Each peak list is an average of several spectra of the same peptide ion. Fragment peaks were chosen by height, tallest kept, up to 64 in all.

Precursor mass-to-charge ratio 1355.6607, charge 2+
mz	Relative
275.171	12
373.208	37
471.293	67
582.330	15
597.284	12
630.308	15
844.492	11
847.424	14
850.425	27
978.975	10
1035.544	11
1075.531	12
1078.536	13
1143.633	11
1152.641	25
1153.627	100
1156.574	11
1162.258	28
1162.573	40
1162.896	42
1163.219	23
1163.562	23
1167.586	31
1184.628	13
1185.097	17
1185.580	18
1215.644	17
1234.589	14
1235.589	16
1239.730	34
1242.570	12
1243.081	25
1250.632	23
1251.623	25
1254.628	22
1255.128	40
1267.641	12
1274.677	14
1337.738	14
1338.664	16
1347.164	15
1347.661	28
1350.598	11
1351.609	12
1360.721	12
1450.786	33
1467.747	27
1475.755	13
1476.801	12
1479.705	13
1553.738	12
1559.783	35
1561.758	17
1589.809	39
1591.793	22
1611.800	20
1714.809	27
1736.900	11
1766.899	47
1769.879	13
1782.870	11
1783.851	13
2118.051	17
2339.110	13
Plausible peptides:
* IIN[Deamidated]GGEHADNNVDIQEFMIQPVGAK - 0.75
* IINGGEHADN[Deamidated]NVDIQEFMIQPVGAK - 0.10
Protein's organism: Escherichia coli
Peaks accounted for (top candidate):
275.171: y3
471.293: y5
1360.721: y12
1475.755: y13
1156.574: y21^2+
1185.097: y22^2+
1242.570: y23^2+
1235.589: b12
1350.598: b13
1591.793: b15
582.330: y6-NH3
1347.164: prec-NH3^2+
1185.580: y22^2+ iso1
1243.081: y23^2+ iso1
1347.661: prec-NH3^2+ iso1
1351.609: b13 iso1

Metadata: Sample source (organism): Escherichia coli. Method used for fragmentation: HCD.